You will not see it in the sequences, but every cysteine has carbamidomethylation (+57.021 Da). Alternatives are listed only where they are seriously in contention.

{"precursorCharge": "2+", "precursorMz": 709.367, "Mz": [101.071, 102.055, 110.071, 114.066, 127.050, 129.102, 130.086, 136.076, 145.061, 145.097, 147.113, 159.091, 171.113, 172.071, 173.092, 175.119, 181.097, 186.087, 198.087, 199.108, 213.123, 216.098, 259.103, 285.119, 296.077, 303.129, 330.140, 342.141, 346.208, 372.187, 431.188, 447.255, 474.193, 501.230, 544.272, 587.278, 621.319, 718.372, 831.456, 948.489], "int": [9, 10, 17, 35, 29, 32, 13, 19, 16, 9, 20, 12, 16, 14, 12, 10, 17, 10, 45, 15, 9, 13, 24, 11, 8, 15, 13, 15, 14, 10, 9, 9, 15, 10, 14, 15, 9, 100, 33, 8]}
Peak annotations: 147.11 = y1+ +K | 346.21 = y4+ +GAA | 447.26 = y5+ +T | 621.32 = y7+ +SS | 718.37 = y8+ +P | 831.46 = y9+ +I | 474.19 = b5+ | 587.28 = b6+ +I | 129.10 = y1-H2O+ | 130.09 = y1-NH3+ | 501.23 = PSSTGA internal
Assignment: AASFN[Ammonia-loss]IIPSSTGAAK, 0.60
Precursor neutral mass: 1416.719 Da

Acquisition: Digestion enzyme: trypsin.